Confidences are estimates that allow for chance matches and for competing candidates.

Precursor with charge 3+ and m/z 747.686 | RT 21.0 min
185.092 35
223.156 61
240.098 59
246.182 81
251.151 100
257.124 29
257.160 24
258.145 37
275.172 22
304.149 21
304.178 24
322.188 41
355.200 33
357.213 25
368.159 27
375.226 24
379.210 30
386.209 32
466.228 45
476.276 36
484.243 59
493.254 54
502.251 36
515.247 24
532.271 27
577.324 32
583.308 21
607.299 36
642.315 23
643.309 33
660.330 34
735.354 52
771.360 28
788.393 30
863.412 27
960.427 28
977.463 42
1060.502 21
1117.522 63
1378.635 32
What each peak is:
a2 223.156
b2 251.151
internal QQ 257.124
y2-H2O 257.160
y2-NH3 258.145
y2 275.172
b6++ 304.149
b3-H2O 304.178
b3 322.188
b4 379.210
y3-H2O 386.209
b5 493.254
y8++ 502.251
y4-NH3 515.247
y4 532.271
b6 607.299
y5-H2O 642.315
y5-NH3 643.309
y5 660.330
b7 735.354
y6-NH3 771.360
y6 788.393
b8 863.412
y18++ 960.427
b10 977.463
y9 1060.502
y10 1117.522
y13 1378.635
Candidates, best first: {"HLAGNNQQGGFGGSQQQQEQK": "99%"}
Elemental formula: C91H141N33O34; Calculated mass: 2240.0319 Da; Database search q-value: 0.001

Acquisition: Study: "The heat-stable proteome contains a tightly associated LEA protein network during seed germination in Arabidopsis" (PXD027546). Sampled organism(s): Arabidopsis thaliana. Heat-stable protein fraction (95 °C, 10 min); filter-aided urea digestion with trypsin/Lys-C; C18 desalting; nanoLC on a PepMap C18 25 cm column with a 120 min gradient; Q Exactive HF, data-dependent top-10 positive-mode acquisition. Conditions of this sample: strain: Col-0; genotype: wild type; extract: heat-stable protein fraction. Protein digestion was performed with trypsin. The fragmentation method was HCD, and the measurements were made on Q Exactive HF.